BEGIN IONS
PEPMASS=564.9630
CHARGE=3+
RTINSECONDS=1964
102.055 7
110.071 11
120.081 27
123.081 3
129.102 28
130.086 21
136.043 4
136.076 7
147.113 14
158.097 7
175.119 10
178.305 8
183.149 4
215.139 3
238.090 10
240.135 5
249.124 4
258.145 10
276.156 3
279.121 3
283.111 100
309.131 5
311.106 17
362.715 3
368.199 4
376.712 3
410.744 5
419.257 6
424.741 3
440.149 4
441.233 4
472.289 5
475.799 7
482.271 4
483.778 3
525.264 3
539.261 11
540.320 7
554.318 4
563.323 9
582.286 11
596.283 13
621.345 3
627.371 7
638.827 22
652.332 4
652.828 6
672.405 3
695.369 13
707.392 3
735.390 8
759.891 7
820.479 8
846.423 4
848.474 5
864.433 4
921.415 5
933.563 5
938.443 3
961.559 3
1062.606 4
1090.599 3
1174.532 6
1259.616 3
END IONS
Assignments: 147.113 [y1+], 276.156 [y2+], 627.371 [y10++], 311.106 [b2+], 440.149 [b3+], 921.415 [b7+], 539.261 [b8++], 596.283 [b9++], 652.828 [b10++], 129.102 [y1-H2O+], 130.086 [y1-NH3+], 258.145 [y2-H2O+], 1174.532 [b9-NH3+], 136.043 [a1+], 283.111 [a2+], 482.271 [internal PLRD], 102.055 [immonium E], 120.081 [immonium F]
Assignment: M[+31.9898]FEPLRDRNLLEK - 90%
Modifications: dioxidation on M1; Chemical formula: C73H121N21O23S; Calculated monoisotopic mass: 1691.8665 Da; Share of listed intensity explained: 52%; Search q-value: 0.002; From protein: Cryptocyanin (O3P69_003807, A0AAW0UFM7); Position in protein: 61-73; Residues whose order the peaks leave open: M1-F2, P4-D7

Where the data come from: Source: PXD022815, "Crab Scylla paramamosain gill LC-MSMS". The biological source of the sample is Scylla paramamosain. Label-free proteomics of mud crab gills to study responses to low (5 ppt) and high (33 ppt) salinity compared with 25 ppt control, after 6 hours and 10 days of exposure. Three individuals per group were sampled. Gill proteins extracted with 8 M urea and sonication, cleaned up, separated by SDS-PAGE in five fractions, in-gel trypsin digestion, fractions pooled; C18 nanoLC with 194 min gradient on Orbitrap Fusion Lumos, DDA HCD; MaxQuant LFQ. Digestion protease: trypsin. For these measurements the instrument was Orbitrap Fusion Lumos and fragmentation was done by HCD.